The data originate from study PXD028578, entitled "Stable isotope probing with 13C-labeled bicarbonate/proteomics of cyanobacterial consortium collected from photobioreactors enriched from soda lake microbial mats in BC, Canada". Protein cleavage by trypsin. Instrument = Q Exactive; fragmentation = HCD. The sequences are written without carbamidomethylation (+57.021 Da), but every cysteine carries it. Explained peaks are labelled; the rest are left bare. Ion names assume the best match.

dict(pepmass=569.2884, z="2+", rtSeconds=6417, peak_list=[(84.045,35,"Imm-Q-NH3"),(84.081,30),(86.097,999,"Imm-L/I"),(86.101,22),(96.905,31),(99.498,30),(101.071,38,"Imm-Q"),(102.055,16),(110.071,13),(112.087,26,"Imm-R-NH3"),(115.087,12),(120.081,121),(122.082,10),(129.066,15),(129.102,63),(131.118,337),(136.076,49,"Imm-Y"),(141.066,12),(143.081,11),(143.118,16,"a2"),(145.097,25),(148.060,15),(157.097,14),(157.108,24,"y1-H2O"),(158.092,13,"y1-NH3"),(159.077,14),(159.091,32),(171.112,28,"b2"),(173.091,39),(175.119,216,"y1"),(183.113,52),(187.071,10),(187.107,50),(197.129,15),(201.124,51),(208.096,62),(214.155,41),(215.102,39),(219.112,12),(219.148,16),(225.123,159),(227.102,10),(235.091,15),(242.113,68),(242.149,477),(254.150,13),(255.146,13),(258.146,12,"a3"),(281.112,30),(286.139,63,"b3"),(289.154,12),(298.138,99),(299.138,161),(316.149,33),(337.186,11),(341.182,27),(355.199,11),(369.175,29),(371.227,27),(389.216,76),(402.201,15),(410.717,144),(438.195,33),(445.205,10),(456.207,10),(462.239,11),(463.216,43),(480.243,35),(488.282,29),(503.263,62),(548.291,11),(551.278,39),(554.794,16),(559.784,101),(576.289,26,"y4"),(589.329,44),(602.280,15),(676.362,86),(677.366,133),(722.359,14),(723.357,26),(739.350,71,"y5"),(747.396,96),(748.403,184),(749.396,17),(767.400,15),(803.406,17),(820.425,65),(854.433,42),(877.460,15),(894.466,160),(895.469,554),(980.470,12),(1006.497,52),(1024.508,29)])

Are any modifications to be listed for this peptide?
No, there is none to report.

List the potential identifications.
LGDIYQCIR
Conf.: very likely, 95%
Further peaks fit a co-eluting peptide: LQFASTVVDR, charge 2, m/z 568.31; its peaks: b2 242.149, b3 389.216, y4 488.282, y5 589.329, y6 676.362, y7 747.396, y8 894.466